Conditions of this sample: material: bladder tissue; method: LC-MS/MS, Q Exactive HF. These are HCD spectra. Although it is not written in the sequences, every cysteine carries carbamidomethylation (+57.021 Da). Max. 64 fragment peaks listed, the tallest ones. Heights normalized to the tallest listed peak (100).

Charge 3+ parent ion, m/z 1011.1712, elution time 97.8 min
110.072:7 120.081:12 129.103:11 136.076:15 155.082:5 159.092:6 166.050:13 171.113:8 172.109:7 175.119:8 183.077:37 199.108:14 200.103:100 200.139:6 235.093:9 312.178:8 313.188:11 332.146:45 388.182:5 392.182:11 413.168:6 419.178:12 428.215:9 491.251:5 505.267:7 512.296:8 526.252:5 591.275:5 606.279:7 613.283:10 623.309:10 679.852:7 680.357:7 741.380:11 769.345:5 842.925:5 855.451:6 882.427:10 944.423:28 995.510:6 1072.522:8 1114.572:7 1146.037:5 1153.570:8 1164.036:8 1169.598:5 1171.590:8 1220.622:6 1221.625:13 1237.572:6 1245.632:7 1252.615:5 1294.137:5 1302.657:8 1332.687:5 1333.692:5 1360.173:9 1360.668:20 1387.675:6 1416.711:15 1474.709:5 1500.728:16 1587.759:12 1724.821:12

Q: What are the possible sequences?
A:
#1 AQLDYVDLYLIHSPMSLKPGEELSPTD, firm

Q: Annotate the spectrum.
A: 235.093 = y2 +TD; 332.146 = y3 +P; 419.178 = y4 +S; 944.423 = y9; 1072.522 = y10 +K; 1500.728 = y14; 1587.759 = y15 +S; 1724.821 = y16 +H; 1171.590 = y21++; 1302.657 = y23++ +YV; 1360.173 = y24++ +D; 1416.711 = y25++ +L; 200.103 = b2 +AQ; 313.188 = b3 +L; 428.215 = b4 +D; 591.275 = b5 +Y; 1294.137 = y23-NH3++; 183.077 = b2-NH3; 172.109 = a2; 155.082 = int PG; 171.113 = int PT-CO; 199.108 = int PT; 392.182 = int LDY; 413.168 = int PGEE; 491.251 = int LDYV; 505.267 = int DLYL; 526.252 = int PGEEL; 613.283 = int PGEELS; 110.072 = immonium H; 136.076 = immonium Y; 1360.668 = y24++ isotope

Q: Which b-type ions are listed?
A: b2, b3, b4 and b5.